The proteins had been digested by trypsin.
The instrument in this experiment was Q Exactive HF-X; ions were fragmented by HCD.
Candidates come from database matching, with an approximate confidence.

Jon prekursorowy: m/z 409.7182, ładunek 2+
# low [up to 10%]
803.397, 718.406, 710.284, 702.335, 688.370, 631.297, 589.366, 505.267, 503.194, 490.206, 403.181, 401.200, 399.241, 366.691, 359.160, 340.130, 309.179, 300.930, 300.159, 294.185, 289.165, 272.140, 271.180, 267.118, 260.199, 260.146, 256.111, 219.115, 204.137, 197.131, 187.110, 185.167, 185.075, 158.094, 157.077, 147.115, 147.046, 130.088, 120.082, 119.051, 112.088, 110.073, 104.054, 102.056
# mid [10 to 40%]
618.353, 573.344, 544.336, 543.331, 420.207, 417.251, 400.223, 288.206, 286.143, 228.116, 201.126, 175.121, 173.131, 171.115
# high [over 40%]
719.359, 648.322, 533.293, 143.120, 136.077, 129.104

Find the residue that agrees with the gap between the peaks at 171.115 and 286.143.
The match is aspartate (D): gap 115.028, residue mass 115.027.

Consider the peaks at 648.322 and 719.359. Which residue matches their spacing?
Observed difference: 71.037. Matching residue: alanine (A). Residue mass: 71.037.

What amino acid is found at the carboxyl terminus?
Arginine (R).

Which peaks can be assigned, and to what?
175.121 y(1), 289.165 y(2), 420.207 y(3), 533.293 y(4), 648.322 y(5), 719.359 y(6), 171.115 b(2), 286.143 b(3), 158.094 y(1)-NH3, 272.140 y(2)-NH3, 403.181 y(3)-NH3, 631.297 y(5)-NH3, 702.335 y(6)-NH3, 143.120 a(2), 401.200 precursor-NH3++, 300.159 internal ADI, 104.054 immonium M, 112.088 immonium R-NH3

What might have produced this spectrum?
VADIMNR (0.99)

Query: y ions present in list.
y1, y2, y3, y4, y5 and y6.